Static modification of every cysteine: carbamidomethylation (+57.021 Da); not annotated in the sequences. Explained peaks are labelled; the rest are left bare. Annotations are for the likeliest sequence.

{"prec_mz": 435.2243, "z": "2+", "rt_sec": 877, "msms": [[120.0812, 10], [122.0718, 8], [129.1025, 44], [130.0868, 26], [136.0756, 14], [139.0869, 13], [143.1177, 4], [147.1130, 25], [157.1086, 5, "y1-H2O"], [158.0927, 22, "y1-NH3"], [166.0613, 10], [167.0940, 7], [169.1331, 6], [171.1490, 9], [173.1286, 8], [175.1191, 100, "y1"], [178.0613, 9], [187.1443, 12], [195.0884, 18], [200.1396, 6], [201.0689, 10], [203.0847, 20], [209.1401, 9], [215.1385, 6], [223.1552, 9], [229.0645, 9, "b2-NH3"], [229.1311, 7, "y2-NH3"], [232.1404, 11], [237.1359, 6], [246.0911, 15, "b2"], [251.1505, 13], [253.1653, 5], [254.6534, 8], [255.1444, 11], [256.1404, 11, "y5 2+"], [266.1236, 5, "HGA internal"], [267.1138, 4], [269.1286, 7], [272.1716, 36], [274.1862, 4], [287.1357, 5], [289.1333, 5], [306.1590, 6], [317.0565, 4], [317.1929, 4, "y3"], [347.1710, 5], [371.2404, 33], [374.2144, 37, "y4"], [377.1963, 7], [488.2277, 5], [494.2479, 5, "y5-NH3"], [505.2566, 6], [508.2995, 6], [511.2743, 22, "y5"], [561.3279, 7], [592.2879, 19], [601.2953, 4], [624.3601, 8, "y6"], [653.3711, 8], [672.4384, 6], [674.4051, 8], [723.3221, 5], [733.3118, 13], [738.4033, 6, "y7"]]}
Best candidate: MNLHGAAR, 0.99
Formula: C35H60N14O10S
Theoretical neutral mass: 868.4338 Da
Intensity explained: 32%
Bond coverage: 6 of 7
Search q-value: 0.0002
Protein: Co-chaperone protein DjlA (djlA, B4F2H8)
Protein positions: 87-94
Precursor neutral mass: 868.434 Da
Residues whose order the peaks leave open: none

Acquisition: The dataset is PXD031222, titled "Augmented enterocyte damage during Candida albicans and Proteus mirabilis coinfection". Organisms in this study: Candida albicans and Proteus mirabilis HI4320. Sample details: strain: HI4320; medium: KBM cell culture medium; treatment: none (unconditioned medium); time: 5 h. Proteins were subjected to digestion with trypsin. Acquisition was done on Q Exactive HF.